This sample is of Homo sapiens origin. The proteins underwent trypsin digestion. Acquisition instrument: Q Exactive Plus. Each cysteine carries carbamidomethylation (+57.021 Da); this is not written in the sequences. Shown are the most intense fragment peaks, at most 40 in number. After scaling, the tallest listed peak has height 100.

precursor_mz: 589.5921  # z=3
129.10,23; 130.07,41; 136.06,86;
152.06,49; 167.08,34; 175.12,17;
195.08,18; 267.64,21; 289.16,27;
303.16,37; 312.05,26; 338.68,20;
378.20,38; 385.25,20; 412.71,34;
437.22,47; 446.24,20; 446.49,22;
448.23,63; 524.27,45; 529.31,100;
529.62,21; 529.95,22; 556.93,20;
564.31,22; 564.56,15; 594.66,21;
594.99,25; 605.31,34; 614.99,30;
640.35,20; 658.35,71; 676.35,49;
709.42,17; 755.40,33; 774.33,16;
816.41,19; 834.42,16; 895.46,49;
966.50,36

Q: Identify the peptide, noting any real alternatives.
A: GRGPS[Phospho]PAAAS[Phospho]PEGSPLR
How sure: 0.99
Close rivals: nothing close

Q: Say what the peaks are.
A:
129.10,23 unknown; 130.07,41 unknown; 136.06,86 unknown;
152.06,49 unknown; 167.08,34 unknown; 175.12,17 y1;
195.08,18 unknown; 267.64,21 b6-H3PO4++; 289.16,27 unknown;
303.16,37 b7-H3PO4++; 312.05,26 unknown; 338.68,20 b8-H3PO4++;
378.20,38 y7++; 385.25,20 y3; 412.71,34 y8-H3PO4++;
437.22,47 b5-H3PO4; 446.24,20 unknown; 446.49,22 unknown;
448.23,63 y9-H3PO4++; 524.27,45 unknown; 529.31,100 y5;
529.62,21 unknown; 529.95,22 unknown; 556.93,20 precursor-H3PO4+++;
564.31,22 unknown; 564.56,15 unknown; 594.66,21 unknown;
594.99,25 unknown; 605.31,34 b7-H3PO4; 614.99,30 unknown;
640.35,20 unknown; 658.35,71 y6; 676.35,49 b8-H3PO4;
709.42,17 unknown; 755.40,33 y7; 774.33,16 b8;
816.41,19 unknown; 834.42,16 unknown; 895.46,49 y9-H3PO4;
966.50,36 y10-H3PO4